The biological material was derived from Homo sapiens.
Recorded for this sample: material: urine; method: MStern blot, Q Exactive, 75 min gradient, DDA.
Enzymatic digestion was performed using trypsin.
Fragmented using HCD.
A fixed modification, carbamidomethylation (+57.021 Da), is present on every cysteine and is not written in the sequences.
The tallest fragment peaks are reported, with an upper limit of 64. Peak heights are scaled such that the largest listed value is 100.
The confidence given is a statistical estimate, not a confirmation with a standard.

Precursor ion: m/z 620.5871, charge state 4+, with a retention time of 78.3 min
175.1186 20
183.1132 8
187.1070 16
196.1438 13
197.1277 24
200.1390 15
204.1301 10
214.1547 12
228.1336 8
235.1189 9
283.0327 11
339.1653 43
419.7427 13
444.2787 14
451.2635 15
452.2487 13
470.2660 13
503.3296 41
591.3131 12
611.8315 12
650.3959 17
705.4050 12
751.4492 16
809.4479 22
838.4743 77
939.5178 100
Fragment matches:
175.1186	y(1)
503.3296	y(4)
650.3959	y(5)
751.4492	y(6)
838.4743	y(7)
419.7427	y(7)++
939.5178	y(8)
470.2660	y(8)++
200.1390	y(3)-NH3++
339.1653	b(3)-NH3
451.2635	b(4)-H2O
452.2487	b(4)-NH3
611.8315	b(10)-NH3++
214.1547	a(2)
187.1070	int(SV)
228.1336	int(LN)
Peptide: QLNLKLLDN(deam)WDSVTSTFSKLR
Assignment confidence: 60%
Next best: QLNLKLLDNWDSVTSTFSKLR via the M+1 peak 25%; other 15%
From protein: Apolipoprotein A-I (APOA1, P02647)
Location: 65-85
Species: Homo sapiens
Measured neutral mass: 2478.319 Da